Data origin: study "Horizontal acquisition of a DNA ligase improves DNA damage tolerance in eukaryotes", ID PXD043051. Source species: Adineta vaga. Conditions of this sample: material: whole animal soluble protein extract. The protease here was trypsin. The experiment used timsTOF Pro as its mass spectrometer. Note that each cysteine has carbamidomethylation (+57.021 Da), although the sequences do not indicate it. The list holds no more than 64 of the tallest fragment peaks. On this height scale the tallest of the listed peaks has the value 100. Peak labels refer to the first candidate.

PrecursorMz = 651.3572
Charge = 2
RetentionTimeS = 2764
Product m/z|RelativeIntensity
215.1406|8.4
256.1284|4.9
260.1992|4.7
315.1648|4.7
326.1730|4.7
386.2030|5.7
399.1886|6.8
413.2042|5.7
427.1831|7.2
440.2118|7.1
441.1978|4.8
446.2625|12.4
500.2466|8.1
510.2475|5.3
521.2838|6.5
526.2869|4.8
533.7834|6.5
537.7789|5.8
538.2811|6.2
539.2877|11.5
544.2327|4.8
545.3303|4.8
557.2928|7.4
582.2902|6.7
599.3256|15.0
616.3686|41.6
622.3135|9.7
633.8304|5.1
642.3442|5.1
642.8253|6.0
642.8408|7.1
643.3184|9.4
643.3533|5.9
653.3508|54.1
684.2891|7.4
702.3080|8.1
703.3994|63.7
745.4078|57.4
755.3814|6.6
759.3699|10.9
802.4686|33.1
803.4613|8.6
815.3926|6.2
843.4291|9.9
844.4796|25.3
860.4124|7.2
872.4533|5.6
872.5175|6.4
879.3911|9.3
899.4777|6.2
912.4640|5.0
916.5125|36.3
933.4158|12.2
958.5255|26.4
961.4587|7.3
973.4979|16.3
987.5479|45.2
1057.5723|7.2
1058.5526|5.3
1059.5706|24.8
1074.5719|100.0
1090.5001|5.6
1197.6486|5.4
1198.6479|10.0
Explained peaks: y2+ (260.1992), y5+ (616.3686), y6+ (703.3994), y7+ (802.4686), y8+ (916.5125), y9+ (987.5479), y10+ (1074.5719), b3+ (315.1648), b4+ (386.2030), b5+ (500.2466), y8-NH3+ (899.4777), b6-NH3+ (582.2902), precursor-H2O++ (642.3442), precursor-NH3++ (642.8408)
First choice: NLSANVSNELLK
Match confidence: 0.99
Modified residues: none | Elemental formula: C55H96N16O20 | Calculated mass: 1300.6987 Da | Bond coverage: 7 of 11 | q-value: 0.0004 | Order not shown by the fragments: N1-L2, N8-L10, L11-K12